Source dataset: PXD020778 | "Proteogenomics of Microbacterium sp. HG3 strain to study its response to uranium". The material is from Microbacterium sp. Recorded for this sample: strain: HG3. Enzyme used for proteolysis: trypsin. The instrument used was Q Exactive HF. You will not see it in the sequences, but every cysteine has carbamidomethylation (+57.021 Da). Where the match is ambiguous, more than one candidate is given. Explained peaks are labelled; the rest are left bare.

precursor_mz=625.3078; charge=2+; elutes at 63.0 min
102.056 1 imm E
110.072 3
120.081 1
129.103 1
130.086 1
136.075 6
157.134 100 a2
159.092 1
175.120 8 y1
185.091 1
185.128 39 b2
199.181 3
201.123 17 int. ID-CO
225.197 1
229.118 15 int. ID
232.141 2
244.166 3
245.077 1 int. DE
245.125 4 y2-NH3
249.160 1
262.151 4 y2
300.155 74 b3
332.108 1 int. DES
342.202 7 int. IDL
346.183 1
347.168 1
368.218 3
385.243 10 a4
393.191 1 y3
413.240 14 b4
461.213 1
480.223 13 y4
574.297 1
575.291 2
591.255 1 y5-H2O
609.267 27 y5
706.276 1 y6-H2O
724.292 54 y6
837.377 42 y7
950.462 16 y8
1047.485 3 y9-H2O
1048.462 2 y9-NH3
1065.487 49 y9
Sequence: AIDLIDESMSR
Match probability: 99%
PTMs: none; Calculated mass: 1248.6020 Da; Error: -0.8 ppm; Neutral mass: 1248.601 Da